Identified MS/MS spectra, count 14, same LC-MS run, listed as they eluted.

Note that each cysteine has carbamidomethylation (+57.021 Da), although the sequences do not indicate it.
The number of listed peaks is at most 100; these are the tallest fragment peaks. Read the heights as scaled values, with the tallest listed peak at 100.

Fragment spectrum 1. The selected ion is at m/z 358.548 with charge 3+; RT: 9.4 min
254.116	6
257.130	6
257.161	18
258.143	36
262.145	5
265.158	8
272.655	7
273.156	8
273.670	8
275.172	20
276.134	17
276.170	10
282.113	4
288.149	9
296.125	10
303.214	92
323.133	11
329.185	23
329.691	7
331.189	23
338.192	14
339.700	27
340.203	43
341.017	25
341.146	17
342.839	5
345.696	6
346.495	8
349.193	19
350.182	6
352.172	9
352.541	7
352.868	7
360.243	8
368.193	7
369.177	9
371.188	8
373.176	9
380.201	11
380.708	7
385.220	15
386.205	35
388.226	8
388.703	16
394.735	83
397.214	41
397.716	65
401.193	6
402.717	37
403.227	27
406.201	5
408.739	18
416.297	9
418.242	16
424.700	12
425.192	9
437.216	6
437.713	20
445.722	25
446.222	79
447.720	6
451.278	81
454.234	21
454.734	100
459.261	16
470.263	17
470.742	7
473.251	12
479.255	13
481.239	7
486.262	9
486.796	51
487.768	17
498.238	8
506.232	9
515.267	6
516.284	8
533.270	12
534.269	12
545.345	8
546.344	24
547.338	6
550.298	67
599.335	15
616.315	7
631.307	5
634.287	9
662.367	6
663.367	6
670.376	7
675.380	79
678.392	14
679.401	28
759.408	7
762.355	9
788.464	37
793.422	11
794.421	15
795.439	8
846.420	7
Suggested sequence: TAIIEKDKR
P(correct): 99%
Molecular formula: C46H84N14O15
Identified fragments:
* 265.16 = y4-NH3++
* 273.67 = y4++
* 303.21 = y2
* 329.19 = y5-H2O++
* 338.19 = y5++
* 352.54 = p-H2O+++
* 394.74 = y6++
* 418.24 = y3
* 451.28 = y7++
* 486.80 = y8++
* 675.38 = y5
* 788.46 = y6

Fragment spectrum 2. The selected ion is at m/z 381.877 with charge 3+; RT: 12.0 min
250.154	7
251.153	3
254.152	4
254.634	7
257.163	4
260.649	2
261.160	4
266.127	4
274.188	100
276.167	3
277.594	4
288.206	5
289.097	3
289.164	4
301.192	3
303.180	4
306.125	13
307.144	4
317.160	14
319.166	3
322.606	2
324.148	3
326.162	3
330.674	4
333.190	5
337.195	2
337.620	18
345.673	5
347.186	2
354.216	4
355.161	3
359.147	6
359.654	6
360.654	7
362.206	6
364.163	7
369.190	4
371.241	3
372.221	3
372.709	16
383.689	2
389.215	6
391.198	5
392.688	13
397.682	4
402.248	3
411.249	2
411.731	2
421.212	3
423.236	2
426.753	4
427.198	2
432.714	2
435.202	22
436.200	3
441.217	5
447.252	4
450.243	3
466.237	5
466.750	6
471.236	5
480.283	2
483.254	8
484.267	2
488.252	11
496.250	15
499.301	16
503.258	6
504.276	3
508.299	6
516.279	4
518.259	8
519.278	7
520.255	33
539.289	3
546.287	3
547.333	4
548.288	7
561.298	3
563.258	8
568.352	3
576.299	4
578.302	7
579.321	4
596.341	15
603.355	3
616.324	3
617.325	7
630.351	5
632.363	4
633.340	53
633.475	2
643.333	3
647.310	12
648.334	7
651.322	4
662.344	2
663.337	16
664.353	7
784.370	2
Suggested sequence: KPEQILAGCK
P(correct): 90%
Molecular formula: C49H86N14O15S
Identified fragments:
* 307.14 = y2
* 364.16 = y3
* 435.20 = y4
* 466.24 = b4-NH3
* 483.25 = b4
* 548.29 = y5
* 579.32 = b5-NH3
* 596.34 = b5

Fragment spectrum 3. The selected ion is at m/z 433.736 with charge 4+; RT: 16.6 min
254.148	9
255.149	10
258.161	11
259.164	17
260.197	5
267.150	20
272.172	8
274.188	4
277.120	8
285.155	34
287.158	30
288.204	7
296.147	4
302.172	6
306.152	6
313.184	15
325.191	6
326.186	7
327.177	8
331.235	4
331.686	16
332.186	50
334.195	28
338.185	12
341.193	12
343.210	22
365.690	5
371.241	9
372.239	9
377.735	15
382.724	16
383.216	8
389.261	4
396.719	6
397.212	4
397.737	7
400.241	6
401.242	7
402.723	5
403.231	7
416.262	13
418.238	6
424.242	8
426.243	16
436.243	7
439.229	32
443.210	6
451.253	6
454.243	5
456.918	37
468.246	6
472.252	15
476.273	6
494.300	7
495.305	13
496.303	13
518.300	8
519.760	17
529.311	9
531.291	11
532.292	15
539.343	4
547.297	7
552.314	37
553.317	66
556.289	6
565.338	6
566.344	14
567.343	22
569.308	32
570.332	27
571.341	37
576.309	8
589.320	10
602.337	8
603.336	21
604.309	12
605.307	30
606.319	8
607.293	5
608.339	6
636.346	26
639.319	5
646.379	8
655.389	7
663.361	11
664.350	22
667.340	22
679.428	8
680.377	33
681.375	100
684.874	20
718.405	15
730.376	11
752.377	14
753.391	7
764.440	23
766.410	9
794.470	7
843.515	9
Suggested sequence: VTYPGLEAHPQHALAK
P(correct): 90%
Molecular formula: C79H122N22O22 | From protein: Cys/Met metabolism PLP-dependent enzyme (MXAN_2035, Q1DAQ9)
Identified fragments:
* 331.24 = y3
* 334.20 = y6++
* 382.72 = y7++
* 451.25 = y8++
* 456.92 = y13+++
* 636.35 = y12++
* 684.87 = y13++
* 764.44 = y7
* 766.41 = y14++

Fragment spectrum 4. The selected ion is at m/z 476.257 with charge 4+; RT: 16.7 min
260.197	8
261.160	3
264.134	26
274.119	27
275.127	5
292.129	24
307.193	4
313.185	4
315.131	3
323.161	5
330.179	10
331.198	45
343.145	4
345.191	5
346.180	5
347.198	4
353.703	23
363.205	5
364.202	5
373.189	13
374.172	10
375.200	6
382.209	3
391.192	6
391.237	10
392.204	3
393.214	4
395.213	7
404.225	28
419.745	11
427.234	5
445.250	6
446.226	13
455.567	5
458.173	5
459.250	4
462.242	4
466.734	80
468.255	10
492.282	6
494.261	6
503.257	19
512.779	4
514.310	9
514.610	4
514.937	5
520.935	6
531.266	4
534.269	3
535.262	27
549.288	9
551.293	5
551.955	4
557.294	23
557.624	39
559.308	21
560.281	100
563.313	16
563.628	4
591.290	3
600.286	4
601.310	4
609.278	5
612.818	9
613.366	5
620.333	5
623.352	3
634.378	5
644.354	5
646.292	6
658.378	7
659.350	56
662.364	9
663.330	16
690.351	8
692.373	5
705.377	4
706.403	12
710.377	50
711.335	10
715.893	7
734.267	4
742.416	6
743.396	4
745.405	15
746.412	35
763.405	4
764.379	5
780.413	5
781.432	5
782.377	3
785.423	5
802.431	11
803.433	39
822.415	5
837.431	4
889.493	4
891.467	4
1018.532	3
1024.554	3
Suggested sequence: TLQEGQKVEFEVGRGPK
P(correct): 90%
Molecular formula: C83H136N24O27 | From protein: Cold-shock protein (cspC, Q9ZFK7)
Identified fragments:
* 307.19 = y6++
* 363.21 = y7-NH3++
* 393.21 = b7++
* 445.25 = y8++
* 514.31 = y5
* 559.31 = y10++
* 623.35 = y11++
* 715.89 = y13++
* 742.42 = y7
* 780.41 = y14++
* 785.42 = b7
* 889.49 = y8
* 1018.53 = y9
Probably mixed in: FGSVLDPSK, 2+, precursor 475.25. Ions: b3 292.13, y3 331.20, y4 446.23, y6 658.38, y7 745.41, y8 802.43

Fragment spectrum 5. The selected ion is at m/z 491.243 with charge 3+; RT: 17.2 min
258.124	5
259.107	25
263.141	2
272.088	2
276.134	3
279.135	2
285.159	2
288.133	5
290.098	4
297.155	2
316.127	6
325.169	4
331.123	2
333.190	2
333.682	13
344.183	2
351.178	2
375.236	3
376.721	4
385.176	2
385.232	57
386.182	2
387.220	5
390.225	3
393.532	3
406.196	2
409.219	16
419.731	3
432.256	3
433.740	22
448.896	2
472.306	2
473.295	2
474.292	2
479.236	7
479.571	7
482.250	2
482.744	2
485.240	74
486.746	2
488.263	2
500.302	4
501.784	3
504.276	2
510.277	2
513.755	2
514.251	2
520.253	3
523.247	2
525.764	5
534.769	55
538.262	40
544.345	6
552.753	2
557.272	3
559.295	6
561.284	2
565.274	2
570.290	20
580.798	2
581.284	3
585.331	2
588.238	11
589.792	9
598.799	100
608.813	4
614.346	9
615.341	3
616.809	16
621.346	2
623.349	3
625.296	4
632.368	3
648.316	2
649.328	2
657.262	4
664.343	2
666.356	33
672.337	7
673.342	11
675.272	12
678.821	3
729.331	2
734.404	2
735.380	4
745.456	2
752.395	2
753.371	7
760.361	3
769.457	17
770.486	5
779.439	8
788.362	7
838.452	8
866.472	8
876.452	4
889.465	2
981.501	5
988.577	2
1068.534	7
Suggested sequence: QFGASDSLKEYAR
P(correct): 99%
Molecular formula: C64H98N18O22
Identified fragments:
* 258.12 = b2-H2O
* 259.11 = b2-NH3
* 272.09 = internal SDS-H2O
* 276.13 = b2
* 290.10 = internal SDS
* 316.13 = b3-NH3
* 325.17 = y5-NH3++
* 331.12 = internal GASD
* 333.68 = y5++
* 386.18 = b4-H2O
* 390.23 = y6++
* 409.22 = y3
* 433.74 = y7++
* 482.25 = y8-H2O++
* 482.74 = y8-NH3++
* 485.24 = p-H2O+++
* 520.25 = y4-H2O
* 523.25 = b10-H2O++
* 525.76 = y9-H2O++
* 534.77 = y9++
* 538.26 = y4
* 561.28 = y10-H2O++
* 570.29 = y10++
* 588.24 = b6-H2O
* 589.79 = y11-H2O++
* 598.80 = y11++
* 649.33 = y5-NH3
* 666.36 = y5
* 672.34 = y12++
* 675.27 = b7-H2O
* 779.44 = y6
* 788.36 = b8-H2O
* 866.47 = y7
* 981.50 = y8
* 1068.53 = y9

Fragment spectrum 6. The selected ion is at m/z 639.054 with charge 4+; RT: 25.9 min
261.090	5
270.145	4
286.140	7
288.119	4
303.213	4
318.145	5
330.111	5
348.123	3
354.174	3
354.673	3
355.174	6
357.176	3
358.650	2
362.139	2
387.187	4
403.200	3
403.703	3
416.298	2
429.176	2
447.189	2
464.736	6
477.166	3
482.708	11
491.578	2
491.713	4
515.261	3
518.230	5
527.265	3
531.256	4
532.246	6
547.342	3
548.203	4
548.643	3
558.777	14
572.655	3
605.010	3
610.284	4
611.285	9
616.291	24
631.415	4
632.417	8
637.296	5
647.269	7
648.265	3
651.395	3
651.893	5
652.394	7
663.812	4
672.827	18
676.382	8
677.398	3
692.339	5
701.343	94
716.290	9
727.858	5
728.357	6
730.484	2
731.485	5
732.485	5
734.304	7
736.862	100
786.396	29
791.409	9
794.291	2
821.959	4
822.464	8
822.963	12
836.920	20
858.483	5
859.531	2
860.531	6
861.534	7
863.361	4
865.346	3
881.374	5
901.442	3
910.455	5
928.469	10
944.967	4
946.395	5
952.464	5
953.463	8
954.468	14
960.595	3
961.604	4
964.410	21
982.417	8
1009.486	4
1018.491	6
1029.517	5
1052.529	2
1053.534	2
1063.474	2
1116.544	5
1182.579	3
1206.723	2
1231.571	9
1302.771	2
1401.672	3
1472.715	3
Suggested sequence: VADTMESFTVAGIDSTHDEMLRK
P(correct): 99%
Molecular formula: C107H173N29O39S2
Identified fragments:
* 261.09 = internal ME
* 286.14 = b3
* 288.12 = internal ADT
* 303.21 = y2
* 330.11 = internal DTM-H2O
* 348.12 = internal DTM
* 357.18 = internal AGID
* 362.14 = internal TME
* 387.19 = b4
* 416.30 = y3
* 464.74 = y7++
* 477.17 = internal DTME
* 491.58 = y13+++
* 515.26 = y8++
* 518.23 = b5
* 547.34 = y4
* 558.78 = y9++
* 616.29 = y10++
* 647.27 = b6
* 672.83 = y11++
* 676.38 = y5
* 692.34 = y12-H2O++
* 701.34 = y12++
* 716.29 = b7-H2O
* 727.86 = y13-H2O++
* 728.36 = y13-H2O++ M+1
* 734.30 = b7
* 736.86 = y13++
* 786.40 = y14++
* 791.41 = y6
* 836.92 = y15++
* 863.36 = b8-H2O
* 881.37 = b8
* 901.44 = y16-H2O++
* 910.46 = y16++
* 928.47 = y7
* 944.97 = y17-H2O++
* 964.41 = b9-H2O
* 982.42 = b9
* 1009.49 = y18-H2O++
* 1018.49 = y18++
* 1029.52 = y8
* 1063.47 = b10-H2O
* 1116.54 = y9
* 1231.57 = y10
* 1401.67 = y12
* 1472.72 = y13

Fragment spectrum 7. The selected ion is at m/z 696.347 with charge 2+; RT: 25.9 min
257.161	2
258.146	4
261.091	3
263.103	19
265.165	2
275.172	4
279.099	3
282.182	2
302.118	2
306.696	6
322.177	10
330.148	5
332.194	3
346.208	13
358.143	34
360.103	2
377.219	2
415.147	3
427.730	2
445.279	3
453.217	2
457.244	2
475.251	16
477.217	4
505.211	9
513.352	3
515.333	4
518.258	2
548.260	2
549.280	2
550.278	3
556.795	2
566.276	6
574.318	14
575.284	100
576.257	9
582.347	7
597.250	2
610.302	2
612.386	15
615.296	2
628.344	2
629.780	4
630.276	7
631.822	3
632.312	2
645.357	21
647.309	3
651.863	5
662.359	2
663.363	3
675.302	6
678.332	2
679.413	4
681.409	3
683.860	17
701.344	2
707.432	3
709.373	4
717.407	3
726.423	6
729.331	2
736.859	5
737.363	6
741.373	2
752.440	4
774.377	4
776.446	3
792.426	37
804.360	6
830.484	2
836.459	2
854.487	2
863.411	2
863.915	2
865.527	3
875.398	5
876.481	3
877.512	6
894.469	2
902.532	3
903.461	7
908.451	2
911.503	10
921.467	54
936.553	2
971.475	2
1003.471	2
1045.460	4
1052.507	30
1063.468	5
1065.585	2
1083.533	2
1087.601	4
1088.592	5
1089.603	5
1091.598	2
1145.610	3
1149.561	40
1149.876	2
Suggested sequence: ELPMEFAVEAQK
P(correct): 99%
Molecular formula: C62H98N14O20S
Identified fragments:
* 257.16 = y2-H2O
* 258.15 = y2-NH3
* 261.09 = internal ME
* 275.17 = y2
* 322.18 = b3-H2O
* 346.21 = y3
* 358.14 = internal PME
* 453.22 = b4-H2O
* 457.24 = y4-H2O
* 475.25 = y4
* 505.21 = internal PMEF
* 566.28 = y10-H2O++
* 574.32 = y5
* 575.28 = y10++
* 631.82 = y11++
* 645.36 = y6
* 729.33 = b6-H2O
* 792.43 = y7
* 903.46 = y8-H2O
* 921.47 = y8
* 1052.51 = y9
* 1149.56 = y10

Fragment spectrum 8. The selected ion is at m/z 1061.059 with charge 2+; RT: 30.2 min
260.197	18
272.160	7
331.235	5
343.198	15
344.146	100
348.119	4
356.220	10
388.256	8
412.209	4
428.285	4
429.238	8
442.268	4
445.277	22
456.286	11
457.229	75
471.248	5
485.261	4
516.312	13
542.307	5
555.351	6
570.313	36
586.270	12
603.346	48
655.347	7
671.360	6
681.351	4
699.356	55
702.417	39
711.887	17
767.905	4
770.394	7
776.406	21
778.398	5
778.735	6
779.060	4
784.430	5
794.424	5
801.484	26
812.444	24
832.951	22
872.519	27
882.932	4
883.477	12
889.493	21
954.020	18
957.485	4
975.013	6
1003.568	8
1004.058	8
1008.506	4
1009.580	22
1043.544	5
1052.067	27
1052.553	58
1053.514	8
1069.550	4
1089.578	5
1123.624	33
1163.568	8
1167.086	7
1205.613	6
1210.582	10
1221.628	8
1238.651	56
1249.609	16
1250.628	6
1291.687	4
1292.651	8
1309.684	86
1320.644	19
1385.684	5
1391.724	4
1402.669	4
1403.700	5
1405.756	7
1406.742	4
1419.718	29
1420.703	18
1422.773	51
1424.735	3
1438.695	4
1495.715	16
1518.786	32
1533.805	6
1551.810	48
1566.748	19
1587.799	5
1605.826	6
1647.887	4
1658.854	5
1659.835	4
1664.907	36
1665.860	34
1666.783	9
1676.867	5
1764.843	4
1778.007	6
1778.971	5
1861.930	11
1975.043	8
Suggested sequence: DVEILELADNHAVVSAGGALK
P(correct): 99%
Molecular formula: C92H153N25O32 | From protein: Endonuclease MutS2 (mutS2, A0AAE6G1J7)
Identified fragments:
* 260.20 = y2
* 331.24 = y3
* 344.15 = b3
* 356.22 = internal EIL
* 388.26 = y4
* 445.28 = y5
* 457.23 = b4
* 485.26 = internal EILE
* 516.31 = y6
* 570.31 = b5
* 603.35 = y7
* 655.35 = y14++
* 671.36 = a6
* 681.35 = b6-H2O
* 699.36 = b6
* 702.42 = y8
* 711.89 = y15++
* 767.91 = y16-NH3++
* 776.41 = y16++
* 794.42 = b7-H2O
* 801.48 = y9
* 812.44 = b7
* 832.95 = y17++
* 872.52 = y10
* 883.48 = b8
* 889.49 = y18++
* 954.02 = y19++
* 1009.58 = y11
* 1052.07 = p-H2O++
* 1052.55 = p-NH3++
* 1123.62 = y12
* 1221.63 = y13-NH3
* 1238.65 = y13
* 1249.61 = b11
* 1291.69 = y14-H2O
* 1292.65 = y14-NH3
* 1309.68 = y14
* 1320.64 = b12
* 1391.72 = a13
* 1405.76 = y15-NH3
* 1419.72 = b13
* 1422.77 = y15
* 1518.79 = b14
* 1533.81 = y16-H2O
* 1551.81 = y16
* 1587.80 = b15-H2O
* 1605.83 = b15
* 1647.89 = y17-NH3
* 1658.85 = b16-H2O
* 1659.84 = b16-NH3
* 1664.91 = y17
* 1676.87 = b16
* 1861.93 = b19

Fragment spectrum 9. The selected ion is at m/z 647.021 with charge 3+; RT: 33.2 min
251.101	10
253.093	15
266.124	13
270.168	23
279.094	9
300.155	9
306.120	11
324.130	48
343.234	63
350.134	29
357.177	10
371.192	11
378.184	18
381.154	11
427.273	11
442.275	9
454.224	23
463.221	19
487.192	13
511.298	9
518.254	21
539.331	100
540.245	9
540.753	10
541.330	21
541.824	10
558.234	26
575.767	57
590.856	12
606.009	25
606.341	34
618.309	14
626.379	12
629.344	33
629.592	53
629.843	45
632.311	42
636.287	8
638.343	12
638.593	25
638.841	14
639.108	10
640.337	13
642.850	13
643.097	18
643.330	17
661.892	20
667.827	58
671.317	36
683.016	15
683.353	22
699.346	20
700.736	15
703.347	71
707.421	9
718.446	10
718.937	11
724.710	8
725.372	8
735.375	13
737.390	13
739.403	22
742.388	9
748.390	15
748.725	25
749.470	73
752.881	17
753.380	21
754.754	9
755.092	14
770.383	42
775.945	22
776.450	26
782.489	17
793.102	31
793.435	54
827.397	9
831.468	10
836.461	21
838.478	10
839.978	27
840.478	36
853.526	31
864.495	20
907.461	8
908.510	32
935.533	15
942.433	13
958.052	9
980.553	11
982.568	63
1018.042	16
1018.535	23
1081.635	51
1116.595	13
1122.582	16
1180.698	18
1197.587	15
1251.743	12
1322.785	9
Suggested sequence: VMFVATANQLDPIPGPLR
P(correct): 90%
Molecular formula: C88H143N23O24S
Identified fragments:
* 270.17 = y5++
* 378.18 = b3
* 442.28 = y4
* 539.33 = y5
* 749.47 = y7
* 864.50 = y8
Probably mixed in: AHDYALVHQDIAAVVEASRPVPVK, 4+, precursor 647.10. Ions: b3 324.13, y3 343.23, b4 487.19, b5 558.23, b6 671.32, b7 770.38, y7 782.49, y8 853.53, y9 982.57, y10 1081.64, y11 1180.70, y12 1251.74, y13 1322.79

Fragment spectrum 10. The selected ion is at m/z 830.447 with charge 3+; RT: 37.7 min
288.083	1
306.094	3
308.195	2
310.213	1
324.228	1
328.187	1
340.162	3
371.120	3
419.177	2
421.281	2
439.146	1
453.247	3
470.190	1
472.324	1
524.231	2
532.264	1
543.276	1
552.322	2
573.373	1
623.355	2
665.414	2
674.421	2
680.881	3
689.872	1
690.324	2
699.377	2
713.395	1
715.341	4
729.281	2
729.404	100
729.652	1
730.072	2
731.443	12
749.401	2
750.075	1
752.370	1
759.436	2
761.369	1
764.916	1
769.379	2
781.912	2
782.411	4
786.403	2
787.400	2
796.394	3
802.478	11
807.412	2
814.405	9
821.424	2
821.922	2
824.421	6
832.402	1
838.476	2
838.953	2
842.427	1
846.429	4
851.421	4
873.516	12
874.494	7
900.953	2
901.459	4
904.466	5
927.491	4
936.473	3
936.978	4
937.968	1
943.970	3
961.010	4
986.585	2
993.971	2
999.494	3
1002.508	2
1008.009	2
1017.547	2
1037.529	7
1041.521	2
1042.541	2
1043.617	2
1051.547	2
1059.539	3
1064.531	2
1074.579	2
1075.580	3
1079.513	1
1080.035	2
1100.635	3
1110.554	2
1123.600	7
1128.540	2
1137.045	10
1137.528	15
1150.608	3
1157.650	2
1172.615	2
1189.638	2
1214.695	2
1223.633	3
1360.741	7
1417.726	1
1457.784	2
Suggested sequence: FDPNQLVIFGGSGGGGLAAGTTLLAR
P(correct): 99%
Molecular formula: C111H177N31O34 | From protein: Lipase (BHS09_10390, A0AAE6FY08)
Identified fragments:
* 472.32 = y4
* 573.37 = y5
* 674.42 = y6
* 699.38 = y17-H2O++
* 715.34 = b6
* 731.44 = y7
* 781.91 = y18++
* 782.41 = y18++ M+1
* 796.39 = b7-H2O
* 802.48 = y8
* 814.41 = b7
* 838.48 = y19++
* 873.52 = y9
* 927.49 = b8
* 986.59 = y10
* 1043.62 = y11
* 1074.58 = b9
* 1075.58 = b9 M+1
* 1100.64 = y12
* 1157.65 = y13
* 1214.70 = y14
Probably mixed in: DEGSVLGGVGLGSLLGDD, 2+, precursor 830.40. Ions: y3 306.09, y4 419.18, y5 532.26, y11 1002.51, b12 1041.52, y13 1172.62

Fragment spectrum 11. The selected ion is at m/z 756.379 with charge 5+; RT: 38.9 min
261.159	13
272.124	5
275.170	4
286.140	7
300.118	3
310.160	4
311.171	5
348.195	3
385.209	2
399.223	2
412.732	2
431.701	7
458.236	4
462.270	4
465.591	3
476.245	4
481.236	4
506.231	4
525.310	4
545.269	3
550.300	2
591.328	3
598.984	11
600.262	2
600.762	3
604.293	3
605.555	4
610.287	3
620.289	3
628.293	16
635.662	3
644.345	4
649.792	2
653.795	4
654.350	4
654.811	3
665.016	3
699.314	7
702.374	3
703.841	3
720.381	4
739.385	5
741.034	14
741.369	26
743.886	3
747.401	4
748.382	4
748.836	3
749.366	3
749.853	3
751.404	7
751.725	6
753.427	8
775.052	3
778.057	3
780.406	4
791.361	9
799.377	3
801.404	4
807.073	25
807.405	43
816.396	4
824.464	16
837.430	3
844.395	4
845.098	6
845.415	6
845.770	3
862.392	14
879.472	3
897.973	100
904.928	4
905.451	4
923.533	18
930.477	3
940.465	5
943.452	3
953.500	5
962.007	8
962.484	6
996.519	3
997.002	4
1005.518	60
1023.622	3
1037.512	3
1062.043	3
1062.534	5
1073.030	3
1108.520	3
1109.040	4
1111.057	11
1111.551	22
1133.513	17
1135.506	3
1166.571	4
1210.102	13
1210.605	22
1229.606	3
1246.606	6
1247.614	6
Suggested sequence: TSEPNVYAVGDIIPTPMLAHMASAECVVAVEHIAGK
P(correct): 90%
Molecular formula: C165H265N43O52S3
Identified fragments:
* 272.12 = internal VGD
* 275.17 = y3
* 286.14 = internal GDI
* 300.12 = b3-H2O
* 311.17 = internal PNV
* 385.21 = internal VGDI
* 399.22 = internal GDII
* 412.73 = y8++
* 462.27 = y9++
* 525.31 = y5
* 545.27 = internal PNVYA
* 610.29 = b6-H2O
* 628.29 = b6
* 644.35 = internal PNVYAV
* 654.35 = y6
* 665.02 = y19+++
* 741.03 = y21+++
* 741.37 = y21+++ M+1
* 753.43 = y7
* 791.36 = b7
* 807.07 = y23+++
* 807.41 = y23+++ M+1
* 824.46 = y8
* 844.40 = b8-H2O
* 862.39 = b8
* 904.93 = y17++
* 923.53 = y9
* 940.47 = y18++
* 943.45 = b9-H2O
* 996.52 = y29+++
* 997.00 = y19++
* 1062.53 = y20++
* 1111.06 = y21++
* 1111.55 = y21++ M+1
* 1133.51 = b11
* 1210.10 = y23++
* 1210.61 = y23++ M+1
* 1246.61 = b12
* 1247.61 = b12 M+1

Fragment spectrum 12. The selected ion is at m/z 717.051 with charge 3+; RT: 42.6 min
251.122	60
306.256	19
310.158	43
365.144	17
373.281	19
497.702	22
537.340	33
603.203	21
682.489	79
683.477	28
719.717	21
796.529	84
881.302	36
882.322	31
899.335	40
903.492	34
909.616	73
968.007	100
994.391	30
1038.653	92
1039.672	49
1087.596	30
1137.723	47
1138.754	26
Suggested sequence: MFMDTDASLVEINPLVILK
P(correct): 90%
Molecular formula: C97H161N21O29S2 | From protein: Succinate--CoA ligase [ADP-forming] subunit beta (sucC, Q1D6I9)
Identified fragments:
* 251.12 = a2
* 373.28 = y3
* 682.49 = y6
* 796.53 = y7
* 899.34 = b8
* 909.62 = y8
* 994.39 = b9-H2O
* 1038.65 = y9
* 1137.72 = y10

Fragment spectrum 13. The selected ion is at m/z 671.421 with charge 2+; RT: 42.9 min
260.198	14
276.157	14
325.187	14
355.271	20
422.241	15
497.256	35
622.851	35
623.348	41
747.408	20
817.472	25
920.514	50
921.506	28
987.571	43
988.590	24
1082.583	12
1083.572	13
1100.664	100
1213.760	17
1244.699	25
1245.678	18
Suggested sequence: KILGLVESLLEK
P(correct): 90%
Molecular formula: C62H112N14O18
Identified fragments:
* 276.16 = y2
* 355.27 = b3
* 817.47 = y7
* 987.57 = y9
* 1100.66 = y10
* 1213.76 = y11

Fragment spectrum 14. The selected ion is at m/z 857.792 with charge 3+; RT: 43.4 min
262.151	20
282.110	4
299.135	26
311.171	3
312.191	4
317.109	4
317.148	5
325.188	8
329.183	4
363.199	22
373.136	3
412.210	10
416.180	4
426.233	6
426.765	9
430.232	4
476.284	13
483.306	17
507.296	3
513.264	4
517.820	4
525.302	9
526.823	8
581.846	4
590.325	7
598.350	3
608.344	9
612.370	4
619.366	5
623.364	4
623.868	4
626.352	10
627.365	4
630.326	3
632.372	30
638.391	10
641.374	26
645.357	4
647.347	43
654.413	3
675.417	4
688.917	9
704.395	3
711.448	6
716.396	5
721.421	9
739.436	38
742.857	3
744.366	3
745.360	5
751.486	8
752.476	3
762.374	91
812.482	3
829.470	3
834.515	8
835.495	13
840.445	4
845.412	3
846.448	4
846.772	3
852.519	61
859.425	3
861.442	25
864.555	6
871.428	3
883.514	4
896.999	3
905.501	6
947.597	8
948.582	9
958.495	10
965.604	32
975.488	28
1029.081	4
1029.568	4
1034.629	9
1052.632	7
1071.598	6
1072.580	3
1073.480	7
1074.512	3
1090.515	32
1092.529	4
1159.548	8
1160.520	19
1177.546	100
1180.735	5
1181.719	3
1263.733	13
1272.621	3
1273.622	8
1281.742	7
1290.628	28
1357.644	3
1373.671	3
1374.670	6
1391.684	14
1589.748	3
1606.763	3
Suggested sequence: TPLNSLLILSQTLSDNVDGNLTSR
P(correct): 99%
Molecular formula: C109H187N31O40
Identified fragments:
* 262.15 = y2
* 299.14 = internal SQT-H2O
* 311.17 = internal LSQ-H2O
* 312.19 = b3
* 317.11 = internal SDN
* 317.15 = internal SQT
* 325.19 = internal PLN
* 329.18 = internal LSQ
* 363.20 = y3
* 416.18 = internal SDNV
* 426.23 = b4
* 430.23 = internal LSQT
* 476.28 = y4
* 513.26 = b5
* 525.30 = internal PLNSL
* 590.33 = y5
* 608.34 = b6-H2O
* 626.35 = b6
* 630.33 = y6-NH3
* 638.39 = internal PLNSLL
* 647.35 = y6
* 721.42 = b7-H2O
* 739.44 = b7
* 744.37 = y7-H2O
* 762.37 = y7
* 834.52 = b8-H2O
* 835.50 = b8-NH3
* 852.52 = b8
* 861.44 = y8
* 947.60 = b9-H2O
* 948.58 = b9-NH3
* 965.60 = b9
* 975.49 = y9
* 1034.63 = b10-H2O
* 1052.63 = b10
* 1073.48 = y10-NH3
* 1090.52 = y10
* 1160.52 = y11-NH3
* 1177.55 = y11
* 1263.73 = b12-H2O
* 1272.62 = y12-H2O
* 1281.74 = b12
* 1290.63 = y12
* 1373.67 = y13-H2O
* 1391.68 = y13
* 1589.75 = y15-NH3
* 1606.76 = y15

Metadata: The sample analysed here came from Myxococcus xanthus. The sample: material: cells; treatment: biotin 100 µM and cephalexin 35 µg/ml; time: 4 h; medium: 1% CTT liquid medium; extract: streptavidin enrichment of biotinylated proteins, on-bead tryptic digest. Digested with trypsin. Measured on Orbitrap Exploris 480 (HCD).